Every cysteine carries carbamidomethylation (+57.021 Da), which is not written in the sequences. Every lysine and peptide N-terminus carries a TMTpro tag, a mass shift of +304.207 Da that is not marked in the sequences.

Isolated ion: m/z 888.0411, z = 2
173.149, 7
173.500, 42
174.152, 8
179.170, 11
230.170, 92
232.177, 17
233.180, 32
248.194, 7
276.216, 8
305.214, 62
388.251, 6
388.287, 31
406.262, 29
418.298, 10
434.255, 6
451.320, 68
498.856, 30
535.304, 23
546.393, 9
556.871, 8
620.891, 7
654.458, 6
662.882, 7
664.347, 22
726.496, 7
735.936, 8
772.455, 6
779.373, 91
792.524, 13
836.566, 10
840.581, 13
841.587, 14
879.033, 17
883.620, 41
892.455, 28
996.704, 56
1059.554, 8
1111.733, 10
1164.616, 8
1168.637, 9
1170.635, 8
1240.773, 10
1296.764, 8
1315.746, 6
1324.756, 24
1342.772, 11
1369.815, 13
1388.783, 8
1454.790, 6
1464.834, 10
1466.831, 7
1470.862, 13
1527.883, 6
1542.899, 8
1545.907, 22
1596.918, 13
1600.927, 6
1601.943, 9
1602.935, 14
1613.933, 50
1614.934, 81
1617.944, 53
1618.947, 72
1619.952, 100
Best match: TEEDIKK, probability 50%; alternatively TEEDLKK, probability 50%
Leucine and isoleucine cannot be told apart here.
Precursor neutral mass: 1774.068 Da
Labelled peaks (first sequence): y1 at 451.32, y2 at 883.62, y3 at 996.70, y4 at 1111.73, y5 at 1240.77, y5^2 at 620.89, y6 at 1369.82, b1 at 406.26, b2 at 535.30, b3 at 664.35, b4 at 779.37, b5 at 892.46, b6 at 1324.76, b6^2 at 662.88, a6 at 1296.76, p-H2O^2 at 879.03, tag ion at 305.21

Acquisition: Source species: Rattus norvegicus. Sample details: material: whole brain. Proteins were cut into peptides with trypsin. The peptide ions were fragmented by HCD; the mass spectrometer was Orbitrap Fusion.